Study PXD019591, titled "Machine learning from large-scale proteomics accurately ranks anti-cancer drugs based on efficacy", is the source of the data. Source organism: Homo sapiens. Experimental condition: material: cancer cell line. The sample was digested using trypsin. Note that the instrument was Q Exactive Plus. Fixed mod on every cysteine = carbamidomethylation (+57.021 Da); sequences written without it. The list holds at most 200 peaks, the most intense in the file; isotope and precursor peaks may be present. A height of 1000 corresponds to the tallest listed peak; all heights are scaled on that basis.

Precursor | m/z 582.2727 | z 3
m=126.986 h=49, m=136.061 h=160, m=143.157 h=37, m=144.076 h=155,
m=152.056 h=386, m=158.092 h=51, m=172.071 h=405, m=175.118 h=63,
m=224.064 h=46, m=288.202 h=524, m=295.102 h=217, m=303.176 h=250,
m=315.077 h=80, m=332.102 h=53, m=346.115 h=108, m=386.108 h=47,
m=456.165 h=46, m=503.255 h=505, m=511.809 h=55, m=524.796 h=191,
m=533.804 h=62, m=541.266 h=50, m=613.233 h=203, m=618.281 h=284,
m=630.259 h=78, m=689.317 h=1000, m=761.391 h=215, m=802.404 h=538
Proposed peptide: (carb)-QCANLQNAIADAEQR
Confidence: 85%
Could also be: anything else - 15%
Precursor error: +0.2 ppm
Share of listed intensity explained: 65%
Protein match: Keratin, type II cytoskeletal 5 (KRT5, P13647)
Taxon: Homo sapiens
Neutral mass: 1743.796 Da
Residues whose order the peaks leave open: A3-L5, Q6-A8, A12-E13
Identified fragments: [(144.08, "a1"), (158.09, "y1-NH3"), (172.07, "b1"), (175.12, "y1"), (303.18, "y2"), (315.08, "b2-NH3"), (332.10, "b2"), (346.12, "int. CAN"), (386.11, "b3-NH3"), (503.26, "y4"), (613.23, "b5-NH3"), (618.28, "y5"), (630.26, "b5"), (689.32, "y6"), (802.40, "y7")]